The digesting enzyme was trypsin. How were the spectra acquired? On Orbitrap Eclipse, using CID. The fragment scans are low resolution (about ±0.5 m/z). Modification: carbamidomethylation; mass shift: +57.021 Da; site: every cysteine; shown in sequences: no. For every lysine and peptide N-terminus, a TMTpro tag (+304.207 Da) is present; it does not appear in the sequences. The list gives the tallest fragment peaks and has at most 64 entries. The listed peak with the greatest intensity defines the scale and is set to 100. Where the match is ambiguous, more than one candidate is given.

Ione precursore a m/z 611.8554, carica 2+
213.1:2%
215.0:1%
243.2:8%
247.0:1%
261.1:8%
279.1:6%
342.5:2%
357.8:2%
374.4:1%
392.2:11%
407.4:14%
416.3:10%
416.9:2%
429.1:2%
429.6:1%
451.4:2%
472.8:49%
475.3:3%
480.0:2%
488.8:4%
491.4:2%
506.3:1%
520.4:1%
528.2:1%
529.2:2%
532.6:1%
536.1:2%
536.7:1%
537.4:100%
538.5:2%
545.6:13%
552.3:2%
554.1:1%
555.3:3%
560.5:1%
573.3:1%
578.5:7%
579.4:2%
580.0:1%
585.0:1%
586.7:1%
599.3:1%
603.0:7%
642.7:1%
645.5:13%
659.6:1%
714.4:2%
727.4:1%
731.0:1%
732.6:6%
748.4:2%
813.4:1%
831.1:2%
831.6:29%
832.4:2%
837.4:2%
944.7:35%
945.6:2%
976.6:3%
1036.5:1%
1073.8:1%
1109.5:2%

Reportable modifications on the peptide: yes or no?
None to report.

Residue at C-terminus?
Methionine (M)

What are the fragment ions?
279.1 -> y2 +EM | 392.2 -> y3 +L | 491.4 -> y4 +V | 578.5 -> y5 +S | 748.4 -> y7 +GI | 475.3 -> b2 +GL | 645.5 -> b4 +GI | 732.6 -> b5 +S | 831.6 -> b6 +V | 944.7 -> b7 +L | 261.1 -> y2-18 | 714.4 -> b5-18 | 603.0 -> parent-18(2+) | 579.4 -> y5 13C | 832.4 -> b6 13C | 945.6 -> b7 13C

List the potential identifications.
1. GLGISVLEM, probability 0.99

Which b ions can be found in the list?
b2, b4, b5, b6 and b7.